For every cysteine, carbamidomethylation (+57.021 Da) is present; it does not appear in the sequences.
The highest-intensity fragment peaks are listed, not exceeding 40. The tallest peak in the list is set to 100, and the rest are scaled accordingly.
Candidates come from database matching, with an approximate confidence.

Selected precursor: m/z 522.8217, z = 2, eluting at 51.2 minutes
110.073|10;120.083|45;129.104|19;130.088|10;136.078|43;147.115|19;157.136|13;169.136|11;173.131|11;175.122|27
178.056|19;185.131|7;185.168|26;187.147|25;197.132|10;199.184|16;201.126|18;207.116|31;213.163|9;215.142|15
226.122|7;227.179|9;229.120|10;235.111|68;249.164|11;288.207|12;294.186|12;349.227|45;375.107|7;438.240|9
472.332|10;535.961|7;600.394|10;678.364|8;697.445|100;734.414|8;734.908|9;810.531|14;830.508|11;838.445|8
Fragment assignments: 136.078: immonium Y | 157.136: internal AL-28 | 175.122: y1 | 185.131: internal AL | 199.184: internal IL-28 | 207.116: a2 | 226.122: internal PQ | 227.179: internal IL | 235.111: b2 | 288.207: y2 | 349.227: y6^2 | 472.332: y4 | 600.394: y5 | 697.445: y6 | 810.531: y7
Likeliest peptide: YALPQAILR (high, 99%)
Mods: none; Monoisotopic mass: 1043.6128 Da; Precursor mass error: +15.4 ppm; Share of listed intensity explained: 54%; Bonds covered: 6 of 8; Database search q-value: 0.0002; Source protein: 3'-5' exonuclease DinG (dinG, A0A1D2LZY0); Taxon: Brochothrix thermosphacta; Measured neutral mass: 1043.629 Da; Order taken from the database: Y1-A2, A6-I7

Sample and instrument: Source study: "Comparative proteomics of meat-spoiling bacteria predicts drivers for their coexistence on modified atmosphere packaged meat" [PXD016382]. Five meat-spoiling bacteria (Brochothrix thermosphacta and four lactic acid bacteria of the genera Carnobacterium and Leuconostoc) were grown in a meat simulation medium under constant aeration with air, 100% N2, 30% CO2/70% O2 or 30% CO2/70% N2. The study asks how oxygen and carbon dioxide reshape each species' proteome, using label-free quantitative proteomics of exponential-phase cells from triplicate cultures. Conditions of this sample: material: bacterial cells; medium: meat simulation medium; time: exponential growth phase. Enzyme: trypsin. For these measurements the instrument was Q Exactive HF-X and fragmentation was done by HCD.